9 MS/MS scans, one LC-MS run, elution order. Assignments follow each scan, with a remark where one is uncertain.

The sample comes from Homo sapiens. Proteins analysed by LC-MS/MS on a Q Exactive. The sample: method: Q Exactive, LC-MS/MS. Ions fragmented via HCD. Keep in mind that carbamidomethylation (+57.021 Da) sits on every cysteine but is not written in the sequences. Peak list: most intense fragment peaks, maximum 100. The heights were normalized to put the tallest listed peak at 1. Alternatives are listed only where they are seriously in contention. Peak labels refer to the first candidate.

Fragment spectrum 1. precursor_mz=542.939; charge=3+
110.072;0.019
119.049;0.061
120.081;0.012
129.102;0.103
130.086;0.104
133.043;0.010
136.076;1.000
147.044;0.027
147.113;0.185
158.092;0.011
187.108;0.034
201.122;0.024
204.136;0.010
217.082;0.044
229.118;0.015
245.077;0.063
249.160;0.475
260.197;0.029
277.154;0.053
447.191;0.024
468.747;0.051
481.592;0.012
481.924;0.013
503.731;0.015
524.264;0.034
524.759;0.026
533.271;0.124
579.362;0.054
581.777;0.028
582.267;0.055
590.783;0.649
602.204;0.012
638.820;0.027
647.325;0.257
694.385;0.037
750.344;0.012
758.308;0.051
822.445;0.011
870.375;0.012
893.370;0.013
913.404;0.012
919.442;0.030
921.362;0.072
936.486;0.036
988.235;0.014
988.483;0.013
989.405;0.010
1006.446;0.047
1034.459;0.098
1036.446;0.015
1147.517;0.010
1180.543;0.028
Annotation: 147.113 = y1 | 260.197 = y2 | 579.362 = y4 | 694.385 = y5 | 822.445 = y6 | 936.486 = y7 | 468.747 = y7++ | 533.271 = y8++ | 1180.543 = y9 | 590.783 = y9++ | 647.325 = y10++ | 129.102 = y1-H2O | 130.086 = y1-NH3 | 524.264 = y8-H2O++ | 524.759 = y8-NH3++ | 581.777 = y9-H2O++ | 582.267 = y9-NH3++ | 201.122 = int ID-CO | 217.082 = int DE-CO | 229.118 = int ID | 245.077 = int DE | 249.160 = int YI-CO | 277.154 = int YI | 136.076 = imm Y
Best hit: (+42.01)-KYIDENQDRYIK, 85%
Chemical formula: C72H111N19O24; Monoisotopic mass: 1625.8049 Da; Bond coverage: 9 of 11; From protein: Cytosolic non-specific dipeptidase (CNDP2, Q96KP4)

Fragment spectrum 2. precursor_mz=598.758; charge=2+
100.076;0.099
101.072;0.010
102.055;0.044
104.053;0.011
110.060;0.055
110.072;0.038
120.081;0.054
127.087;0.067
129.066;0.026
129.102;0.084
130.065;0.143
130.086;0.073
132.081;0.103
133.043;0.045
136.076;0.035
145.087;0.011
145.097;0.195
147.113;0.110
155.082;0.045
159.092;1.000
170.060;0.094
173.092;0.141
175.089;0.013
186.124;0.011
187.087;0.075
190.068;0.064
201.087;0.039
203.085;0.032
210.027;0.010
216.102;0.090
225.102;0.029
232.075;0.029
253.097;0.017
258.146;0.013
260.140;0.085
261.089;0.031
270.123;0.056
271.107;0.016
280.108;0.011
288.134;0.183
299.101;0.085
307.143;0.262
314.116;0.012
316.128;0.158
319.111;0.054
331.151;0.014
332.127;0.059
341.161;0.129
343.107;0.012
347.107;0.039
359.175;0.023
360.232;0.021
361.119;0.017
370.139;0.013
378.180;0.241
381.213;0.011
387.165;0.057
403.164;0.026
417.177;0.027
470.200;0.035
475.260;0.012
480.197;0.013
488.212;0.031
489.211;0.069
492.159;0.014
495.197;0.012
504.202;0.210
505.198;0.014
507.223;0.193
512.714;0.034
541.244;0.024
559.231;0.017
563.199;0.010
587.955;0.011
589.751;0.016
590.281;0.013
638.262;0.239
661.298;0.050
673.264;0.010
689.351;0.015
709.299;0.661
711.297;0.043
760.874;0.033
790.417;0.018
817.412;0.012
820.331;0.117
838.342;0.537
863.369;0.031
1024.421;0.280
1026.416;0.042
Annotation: 147.113 = y1 | 307.143 = y2 | 378.180 = y3 | 507.223 = y4 | 638.262 = y5 | 709.299 = y6 | 838.342 = y7 | 1024.421 = y8 | 512.714 = y8++ | 173.092 = b2 | 359.175 = b3 | 488.212 = b4 | 129.102 = y1-H2O | 130.086 = y1-NH3 | 489.211 = y4-H2O | 820.331 = y7-H2O | 504.202 = y8-NH3++ | 155.082 = b2-H2O | 341.161 = b3-H2O | 470.200 = b4-H2O | 541.244 = b5-H2O | 145.097 = a2 | 589.751 = precursor-H2O++ | 175.089 = int AM-CO | 201.087 = int EA | 203.085 = int AM | 232.075 = int AC | 260.140 = int TW-CO | 261.089 = int ME | 270.123 = int TW-H2O | 288.134 = int TW | 314.116 = int EAM-H2O | 316.128 = int WE | 332.127 = int EAM | 343.107 = int EAC-H2O | 361.119 = int EAC | 387.165 = int WEA | 403.164 = int AMEA | 417.177 = int TWE | 492.159 = int MEAC | 102.055 = imm E | 104.053 = imm M | 133.043 = imm C(cam) | 159.092 = imm W
Best hit: ATWEAMEACK, 99%
Chemical formula: C50H77N13O17S2; Monoisotopic mass: 1195.5002 Da; Bond coverage: 8 of 9; From protein: Aldo-keto reductase family 1 member D1 (AKR1D1, P51857)

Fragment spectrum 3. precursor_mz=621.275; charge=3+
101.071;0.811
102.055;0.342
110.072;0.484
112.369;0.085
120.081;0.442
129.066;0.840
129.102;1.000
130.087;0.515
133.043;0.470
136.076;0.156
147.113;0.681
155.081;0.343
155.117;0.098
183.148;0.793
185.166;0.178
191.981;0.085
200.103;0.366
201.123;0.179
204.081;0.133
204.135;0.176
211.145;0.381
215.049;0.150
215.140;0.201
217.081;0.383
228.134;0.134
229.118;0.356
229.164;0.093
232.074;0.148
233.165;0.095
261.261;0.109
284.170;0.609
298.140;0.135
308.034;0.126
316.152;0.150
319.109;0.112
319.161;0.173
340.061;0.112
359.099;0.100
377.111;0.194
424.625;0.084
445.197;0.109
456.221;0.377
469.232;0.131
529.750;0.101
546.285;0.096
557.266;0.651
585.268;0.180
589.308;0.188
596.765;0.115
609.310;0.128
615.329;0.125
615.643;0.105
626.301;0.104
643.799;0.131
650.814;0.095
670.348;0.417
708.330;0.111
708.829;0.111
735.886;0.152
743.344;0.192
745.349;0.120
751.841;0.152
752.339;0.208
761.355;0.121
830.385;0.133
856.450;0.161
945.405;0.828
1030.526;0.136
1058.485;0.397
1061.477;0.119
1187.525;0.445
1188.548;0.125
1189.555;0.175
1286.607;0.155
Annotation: 147.113 = y1 | 284.170 = y2 | 456.221 = y4 | 557.266 = y5 | 670.348 = y6 | 830.385 = y7 | 945.405 = y8 | 1058.485 = y9 | 529.750 = y9++ | 1187.525 = y10 | 1286.607 = y11 | 643.799 = y11++ | 708.330 = y12++ | 751.841 = y13++ | 129.066 = b2 | 200.103 = b3 | 129.102 = y1-H2O | 130.087 = y1-NH3 | 585.268 = y10-H2O++ | 743.344 = y13-NH3++ | 101.071 = a2 | 201.123 = int EV-CO | 204.081 = int AC-CO | 215.140 = int LT | 217.081 = int SE | 229.118 = int EV | 232.074 = int AC | 298.140 = int SEV-H2O | 316.152 = int SEV | 319.109 = int ACS | 359.099 = int CSE-H2O | 377.111 = int CSE | 102.055 = imm E | 110.072 = imm H | 133.043 = imm C(cam) | 708.829 = y12++ isotope | 752.339 = y13++ isotope
Best hit: GAACSEVEIDCLTGDHK, 99%
Chemical formula: C74H120N22O30S2; Monoisotopic mass: 1860.7982 Da; Bond coverage: 14 of 16; From protein: Aldehyde oxidase (AOX1, Q06278)

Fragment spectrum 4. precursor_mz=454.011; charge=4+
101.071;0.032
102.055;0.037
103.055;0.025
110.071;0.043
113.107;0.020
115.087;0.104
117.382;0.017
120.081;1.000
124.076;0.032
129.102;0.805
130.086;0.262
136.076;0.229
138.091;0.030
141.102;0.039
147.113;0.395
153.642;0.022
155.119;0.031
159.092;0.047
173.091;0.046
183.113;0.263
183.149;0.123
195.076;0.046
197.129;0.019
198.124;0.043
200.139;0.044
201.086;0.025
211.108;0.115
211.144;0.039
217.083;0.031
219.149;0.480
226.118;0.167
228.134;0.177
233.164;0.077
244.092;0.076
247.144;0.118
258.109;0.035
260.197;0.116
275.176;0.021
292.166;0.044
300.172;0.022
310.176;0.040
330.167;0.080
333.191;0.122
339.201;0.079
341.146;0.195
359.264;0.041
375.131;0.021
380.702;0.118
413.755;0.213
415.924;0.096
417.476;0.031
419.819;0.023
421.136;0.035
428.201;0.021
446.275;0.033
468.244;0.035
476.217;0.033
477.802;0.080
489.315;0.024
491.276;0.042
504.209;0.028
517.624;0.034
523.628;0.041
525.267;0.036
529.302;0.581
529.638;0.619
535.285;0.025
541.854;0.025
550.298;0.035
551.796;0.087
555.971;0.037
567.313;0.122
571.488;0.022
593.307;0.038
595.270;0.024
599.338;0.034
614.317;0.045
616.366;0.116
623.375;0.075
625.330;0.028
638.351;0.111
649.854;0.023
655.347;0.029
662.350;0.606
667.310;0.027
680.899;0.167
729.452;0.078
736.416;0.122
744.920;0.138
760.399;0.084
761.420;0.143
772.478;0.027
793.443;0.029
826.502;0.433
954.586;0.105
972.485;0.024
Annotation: 147.113 = y1 | 260.197 = y2 | 359.264 = y3 | 616.366 = y5 | 729.452 = y6 | 826.502 = y7 | 413.755 = y7++ | 954.586 = y8 | 477.802 = y8++ | 541.854 = y9++ | 623.375 = y10++ | 415.924 = y10+++ | 680.899 = y11++ | 744.920 = y12++ | 793.443 = y13++ | 529.302 = y13+++ | 567.313 = y14+++ | 228.134 = b2 | 599.338 = b10++ | 129.102 = y1-H2O | 130.086 = y1-NH3 | 300.172 = y5-NH3++ | 736.416 = y12-NH3++ | 211.108 = b2-NH3 | 200.139 = a2 | 339.201 = int PIQ | 341.146 = int PQD | 468.244 = int PIQE | 504.209 = int PQDY | 535.285 = int DYKK | 760.399 = int PQDYKK | 101.071 = imm Q | 102.055 = imm E | 136.076 = imm Y | 529.638 = y13+++ isotope
Best hit: INPQDYKKPIQEVLK, 99%
Chemical formula: C83H137N21O24; Monoisotopic mass: 1812.0145 Da; Bond coverage: 13 of 14

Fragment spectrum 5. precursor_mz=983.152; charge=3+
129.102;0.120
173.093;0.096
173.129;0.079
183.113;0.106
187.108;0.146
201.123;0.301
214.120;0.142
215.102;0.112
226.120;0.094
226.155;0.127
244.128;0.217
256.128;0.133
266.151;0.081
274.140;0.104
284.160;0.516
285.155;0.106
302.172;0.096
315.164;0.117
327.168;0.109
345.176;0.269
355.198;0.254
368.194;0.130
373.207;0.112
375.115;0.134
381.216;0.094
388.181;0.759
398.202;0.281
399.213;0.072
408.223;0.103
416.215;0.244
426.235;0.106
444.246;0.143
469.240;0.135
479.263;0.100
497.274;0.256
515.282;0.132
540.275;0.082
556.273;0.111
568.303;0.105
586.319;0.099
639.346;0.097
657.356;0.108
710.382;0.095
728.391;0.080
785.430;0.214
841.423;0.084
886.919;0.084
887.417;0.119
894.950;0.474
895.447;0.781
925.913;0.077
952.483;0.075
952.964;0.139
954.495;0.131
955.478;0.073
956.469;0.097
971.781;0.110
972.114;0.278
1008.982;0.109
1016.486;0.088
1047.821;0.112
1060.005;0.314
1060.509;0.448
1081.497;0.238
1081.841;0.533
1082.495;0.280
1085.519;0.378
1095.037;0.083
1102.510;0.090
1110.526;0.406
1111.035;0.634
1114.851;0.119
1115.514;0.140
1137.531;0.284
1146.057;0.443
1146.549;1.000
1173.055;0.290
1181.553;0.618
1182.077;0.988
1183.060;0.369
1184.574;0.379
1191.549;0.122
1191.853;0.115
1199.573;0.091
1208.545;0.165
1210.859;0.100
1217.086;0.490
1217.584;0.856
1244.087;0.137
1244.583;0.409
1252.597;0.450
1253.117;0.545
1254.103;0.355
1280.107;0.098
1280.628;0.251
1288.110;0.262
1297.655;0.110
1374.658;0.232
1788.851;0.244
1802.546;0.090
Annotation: 388.181 = y4 | 556.273 = y6 | 841.423 = y8 | 954.495 = y9 | 1184.574 = y11 | 1297.655 = y12 | 894.950 = y16++ | 1016.486 = y18++ | 1060.005 = y19++ | 1110.526 = y20++ | 1146.057 = y21++ | 1181.553 = y22++ | 1217.086 = y23++ | 1252.597 = y24++ | 1288.110 = y25++ | 201.123 = b2 | 302.172 = b3 | 373.207 = b4 | 444.246 = b5 | 515.282 = b6 | 586.319 = b7 | 657.356 = b8 | 728.391 = b9 | 1280.628 = b25++ | 469.240 = y9-NH3++ | 1137.531 = y21-NH3++ | 1173.055 = y22-NH3++ | 1244.087 = y24-NH3++ | 183.113 = b2-H2O | 284.160 = b3-H2O | 355.198 = b4-H2O | 426.235 = b5-H2O | 497.274 = b6-H2O | 568.303 = b7-H2O | 639.346 = b8-H2O | 710.382 = b9-H2O | 173.129 = a2 | 214.120 = int AAA | 226.120 = int APG | 244.128 = int TAA | 256.128 = int PGT | 266.151 = int PAP | 274.140 = int TTA | 285.155 = int AAAA | 315.164 = int TAAA | 327.168 = int APGT | 345.176 = int TTAA | 895.447 = y16++ isotope | 1060.509 = y19++ isotope | 1111.035 = y20++ isotope | 1146.549 = y21++ isotope | 1217.584 = y23++ isotope
Best hit: VTTAAAAAATSQDPEQHLTELREPAPGTN, 99%
Chemical formula: C123H199N37O47; Monoisotopic mass: 2946.4319 Da; Bond coverage: 17 of 28; From protein: COP9 signalosome complex subunit 7a (COPS7A, Q9UBW8)

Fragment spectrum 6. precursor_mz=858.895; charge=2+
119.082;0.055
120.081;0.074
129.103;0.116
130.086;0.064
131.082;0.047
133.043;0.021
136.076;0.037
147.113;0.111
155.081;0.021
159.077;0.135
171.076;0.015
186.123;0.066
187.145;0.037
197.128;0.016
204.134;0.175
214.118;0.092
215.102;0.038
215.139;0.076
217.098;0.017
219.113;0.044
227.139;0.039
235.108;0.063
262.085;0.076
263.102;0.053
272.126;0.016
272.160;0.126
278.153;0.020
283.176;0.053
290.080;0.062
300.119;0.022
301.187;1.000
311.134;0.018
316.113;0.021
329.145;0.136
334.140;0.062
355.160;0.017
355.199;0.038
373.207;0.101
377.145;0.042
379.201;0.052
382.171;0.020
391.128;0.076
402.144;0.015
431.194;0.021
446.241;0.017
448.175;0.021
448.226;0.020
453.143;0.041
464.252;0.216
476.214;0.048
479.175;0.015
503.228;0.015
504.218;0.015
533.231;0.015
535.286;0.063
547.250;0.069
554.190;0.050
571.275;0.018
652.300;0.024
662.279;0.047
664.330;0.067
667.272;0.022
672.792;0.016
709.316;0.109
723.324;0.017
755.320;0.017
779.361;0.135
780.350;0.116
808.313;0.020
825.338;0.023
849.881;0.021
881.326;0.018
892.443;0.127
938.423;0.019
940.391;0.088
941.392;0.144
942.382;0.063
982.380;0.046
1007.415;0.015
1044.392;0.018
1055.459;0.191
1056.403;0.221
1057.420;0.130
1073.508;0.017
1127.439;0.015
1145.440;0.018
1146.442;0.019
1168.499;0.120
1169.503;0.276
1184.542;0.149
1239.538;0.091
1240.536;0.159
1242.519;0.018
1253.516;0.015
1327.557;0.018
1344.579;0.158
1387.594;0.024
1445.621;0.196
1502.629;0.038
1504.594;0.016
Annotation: 147.113 = y1 | 204.134 = y2 | 301.187 = y3 | 464.252 = y4 | 535.286 = y5 | 664.330 = y6 | 779.361 = y7 | 892.443 = y8 | 1184.542 = y10 | 1344.579 = y11 | 672.792 = y11++ | 1445.621 = y12 | 723.324 = y12++ | 159.077 = b2 | 272.160 = b3 | 373.207 = b4 | 533.231 = b5 | 662.279 = b6 | 825.338 = b7 | 938.423 = b8 | 1253.516 = b11 | 129.103 = y1-H2O | 130.086 = y1-NH3 | 186.123 = y2-H2O | 283.176 = y3-H2O | 446.241 = y4-H2O | 1327.557 = y11-NH3 | 355.199 = b4-H2O | 131.082 = a2 | 849.881 = precursor-H2O++ | 155.081 = int PG | 187.145 = int IT-CO | 197.128 = int IT-H2O | 215.139 = int IT | 235.108 = int AY | 262.085 = int TC | 290.080 = int CE | 316.113 = int DEA | 391.128 = int TCE | 453.143 = int CEY | 479.175 = int DEAY | 554.190 = int TCEY | 133.043 = imm C(cam) | 136.076 = imm Y
Best hit: SAITCEYLDEAYPGK, 99%
Chemical formula: C75H113N17O27S; Monoisotopic mass: 1715.7713 Da; Bond coverage: 13 of 14; From protein: Glutathione S-transferase omega-1 (GSTO1, P78417)

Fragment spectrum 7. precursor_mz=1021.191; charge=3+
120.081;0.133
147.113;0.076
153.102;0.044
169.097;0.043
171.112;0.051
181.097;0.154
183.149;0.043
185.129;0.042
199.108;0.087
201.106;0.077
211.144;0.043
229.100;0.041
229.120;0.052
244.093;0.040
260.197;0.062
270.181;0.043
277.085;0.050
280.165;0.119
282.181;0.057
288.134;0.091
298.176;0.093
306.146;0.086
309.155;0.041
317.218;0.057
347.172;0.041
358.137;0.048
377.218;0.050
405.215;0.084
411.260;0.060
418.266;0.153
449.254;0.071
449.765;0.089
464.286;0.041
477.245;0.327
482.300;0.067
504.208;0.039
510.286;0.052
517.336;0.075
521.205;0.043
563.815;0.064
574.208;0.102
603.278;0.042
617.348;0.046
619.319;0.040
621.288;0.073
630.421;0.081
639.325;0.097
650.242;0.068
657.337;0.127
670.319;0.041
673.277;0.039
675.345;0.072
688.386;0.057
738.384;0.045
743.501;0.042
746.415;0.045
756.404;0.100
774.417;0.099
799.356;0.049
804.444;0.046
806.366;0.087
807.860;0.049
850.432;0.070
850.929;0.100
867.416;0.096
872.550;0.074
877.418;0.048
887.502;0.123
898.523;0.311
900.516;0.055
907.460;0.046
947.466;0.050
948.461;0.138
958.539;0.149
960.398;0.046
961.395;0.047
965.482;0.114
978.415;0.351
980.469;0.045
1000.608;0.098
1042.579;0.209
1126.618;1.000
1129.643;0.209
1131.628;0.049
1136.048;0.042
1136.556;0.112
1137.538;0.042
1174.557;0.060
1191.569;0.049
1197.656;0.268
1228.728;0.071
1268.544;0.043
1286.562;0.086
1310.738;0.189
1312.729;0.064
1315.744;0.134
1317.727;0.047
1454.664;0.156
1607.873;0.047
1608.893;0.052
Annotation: 147.113 = y1 | 260.197 = y2 | 617.348 = y5 | 688.386 = y6 | 898.523 = y8 | 449.765 = y8++ | 1126.618 = y10 | 563.815 = y10++ | 1197.656 = y11 | 1310.738 = y12 | 1042.579 = y21++ | 306.146 = b3 | 405.215 = b4 | 621.288 = b6 | 806.366 = b8 | 978.415 = b10 | 1286.562 = b14 | 1454.664 = b16 | 288.134 = b3-H2O | 603.278 = b6-H2O | 960.398 = b10-H2O | 961.395 = b10-NH3 | 1268.544 = b14-H2O | 377.218 = a4 | 169.097 = int PA | 171.112 = int AV | 181.097 = int PT-H2O | 183.149 = int PL-CO | 185.129 = int LA | 199.108 = int PT | 201.106 = int PM-CO | 211.144 = int PL | 229.100 = int PM | 229.120 = int EV | 280.165 = int PTV-H2O | 282.181 = int LAP | 298.176 = int PTV | 309.155 = int PPGG | 358.137 = int GQGD | 411.260 = int PTVL | 477.245 = int PPGGPA | 482.300 = int PTVLA | 120.081 = imm F
Best hit: FSAVSEGQGDPPGGPAPTVLAPMPLAEVELK, 99%
Chemical formula: C137H217N33O44S; Monoisotopic mass: 3060.5478 Da; Bond coverage: 15 of 30

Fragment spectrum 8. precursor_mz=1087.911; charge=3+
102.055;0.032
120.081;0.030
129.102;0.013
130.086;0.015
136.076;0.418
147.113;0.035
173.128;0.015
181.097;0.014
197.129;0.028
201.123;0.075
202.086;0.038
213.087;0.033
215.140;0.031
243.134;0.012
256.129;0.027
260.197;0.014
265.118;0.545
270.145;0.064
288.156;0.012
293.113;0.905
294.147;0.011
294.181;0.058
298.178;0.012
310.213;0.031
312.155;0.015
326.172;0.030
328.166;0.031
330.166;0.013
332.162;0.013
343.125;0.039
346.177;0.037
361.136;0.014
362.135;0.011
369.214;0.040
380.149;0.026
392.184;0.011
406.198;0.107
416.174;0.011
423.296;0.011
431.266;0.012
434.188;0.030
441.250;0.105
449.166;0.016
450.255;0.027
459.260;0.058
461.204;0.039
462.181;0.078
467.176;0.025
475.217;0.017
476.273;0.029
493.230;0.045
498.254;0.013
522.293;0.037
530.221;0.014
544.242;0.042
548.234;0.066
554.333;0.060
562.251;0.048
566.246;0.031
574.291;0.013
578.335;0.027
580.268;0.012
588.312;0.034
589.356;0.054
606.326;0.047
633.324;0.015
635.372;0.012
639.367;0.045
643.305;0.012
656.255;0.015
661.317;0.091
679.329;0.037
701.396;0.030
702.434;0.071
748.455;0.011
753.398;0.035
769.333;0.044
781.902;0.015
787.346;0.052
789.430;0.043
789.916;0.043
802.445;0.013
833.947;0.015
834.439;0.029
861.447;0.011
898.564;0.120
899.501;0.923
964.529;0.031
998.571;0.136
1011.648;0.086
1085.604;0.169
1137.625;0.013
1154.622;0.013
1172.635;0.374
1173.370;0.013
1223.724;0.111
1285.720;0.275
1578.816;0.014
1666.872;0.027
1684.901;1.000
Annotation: 147.113 = y1 | 294.181 = y2 | 441.250 = y3 | 554.333 = y4 | 701.396 = y5 | 802.445 = y6 | 899.501 = y7 | 450.255 = y7++ | 998.571 = y8 | 1085.604 = y9 | 1172.635 = y10 | 1285.720 = y11 | 129.102 = y1-H2O | 130.086 = y1-NH3 | 1154.622 = y10-H2O | 1666.872 = b15-H2O | 173.128 = int IS-CO | 197.129 = int VP | 201.123 = int IS | 215.140 = int LE-CO | 243.134 = int LE | 265.118 = int YE-CO | 270.145 = int ISS-H2O | 288.156 = int ISS | 293.113 = int YE | 298.178 = int VPT | 312.155 = int EIS-H2O | 326.172 = int VPE | 328.166 = int PTF-H2O | 330.166 = int EIS | 346.177 = int PTF | 406.198 = int YEI | 459.260 = int PTFL | 493.230 = int YEIS | 606.326 = int PTFLF | 753.398 = int PTFLFF | 102.055 = imm E | 120.081 = imm F | 136.076 = imm Y
Best hit: (+42.01)-FVKLEAEGVPEVSEKYEISSVPTFLFFK, 70%; FVK(+42.01)LEAEGVPEVSEKYEISSVPTFLFFK, 15%
Positional isomers that this scan does not fully resolve.
From protein: Glutaredoxin-3 (GLRX3, O76003)

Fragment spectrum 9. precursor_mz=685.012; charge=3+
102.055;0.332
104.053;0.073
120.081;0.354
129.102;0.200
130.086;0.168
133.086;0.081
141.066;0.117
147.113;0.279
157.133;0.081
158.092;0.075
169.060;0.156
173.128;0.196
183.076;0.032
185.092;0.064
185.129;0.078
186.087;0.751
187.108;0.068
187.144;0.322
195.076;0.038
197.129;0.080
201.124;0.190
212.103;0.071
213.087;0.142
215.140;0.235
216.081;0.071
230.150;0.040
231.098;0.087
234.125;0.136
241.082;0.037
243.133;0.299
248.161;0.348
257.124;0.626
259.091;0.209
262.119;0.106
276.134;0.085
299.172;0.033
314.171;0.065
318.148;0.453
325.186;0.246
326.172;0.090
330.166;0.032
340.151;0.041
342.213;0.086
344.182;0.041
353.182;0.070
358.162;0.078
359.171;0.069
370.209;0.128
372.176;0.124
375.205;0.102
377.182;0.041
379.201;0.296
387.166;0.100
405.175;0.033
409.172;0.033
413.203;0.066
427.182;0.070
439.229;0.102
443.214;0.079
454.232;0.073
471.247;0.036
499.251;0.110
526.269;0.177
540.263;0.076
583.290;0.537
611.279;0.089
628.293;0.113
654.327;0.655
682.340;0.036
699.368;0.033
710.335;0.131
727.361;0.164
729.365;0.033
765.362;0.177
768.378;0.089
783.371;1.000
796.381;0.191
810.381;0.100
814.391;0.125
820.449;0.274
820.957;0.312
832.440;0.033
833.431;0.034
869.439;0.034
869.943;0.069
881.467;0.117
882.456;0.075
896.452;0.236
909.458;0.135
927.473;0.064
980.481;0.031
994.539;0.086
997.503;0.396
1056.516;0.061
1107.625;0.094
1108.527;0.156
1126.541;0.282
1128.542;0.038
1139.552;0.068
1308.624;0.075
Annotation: 147.113 = y1 | 248.161 = y2 | 379.201 = y3 | 526.269 = y4 | 583.290 = y5 | 654.327 = y6 | 783.371 = y7 | 896.452 = y8 | 997.503 = y9 | 1126.541 = y10 | 186.087 = b2 | 257.124 = b3 | 370.209 = b4 | 499.251 = b5 | 628.293 = b6 | 727.361 = b7 | 814.391 = b8 | 927.473 = b9 | 1056.516 = b10 | 129.102 = y1-H2O | 130.086 = y1-NH3 | 230.150 = y2-H2O | 765.362 = y7-H2O | 980.481 = y9-NH3 | 1108.527 = y10-H2O | 169.060 = b2-NH3 | 353.182 = b4-NH3 | 710.335 = b7-NH3 | 796.381 = b8-H2O | 1139.552 = b11-H2O | 158.092 = a2 | 342.213 = a4 | 699.368 = a7 | 157.133 = int AL-CO | 173.128 = int SI-CO | 185.129 = int AL | 187.108 = int VS | 187.144 = int TI-CO | 197.129 = int TI-H2O | 201.124 = int SI | 213.087 = int ET-H2O | 215.140 = int TI | 231.098 = int ET | 241.082 = int EE-H2O | 243.133 = int LE | 259.091 = int EE | 276.134 = int AGF | 299.172 = int NAL | 314.171 = int ALE | 326.172 = int IET-H2O | 330.166 = int SIE | 340.151 = int EEV-H2O | 344.182 = int IET | 358.162 = int EEV | 372.176 = int LEE | 405.175 = int EAGF | 443.214 = int ALEE | 471.247 = int LEEV | 102.055 = imm E | 104.053 = imm M | 120.081 = imm F
Best hit: ANALEEVSIETIEAGFMTK, 99%
Chemical formula: C89H145N21O32S; Monoisotopic mass: 2052.0085 Da; Bond coverage: 17 of 18; From protein: Isocitrate dehydrogenase [NADP] cytoplasmic (IDH1, O75874)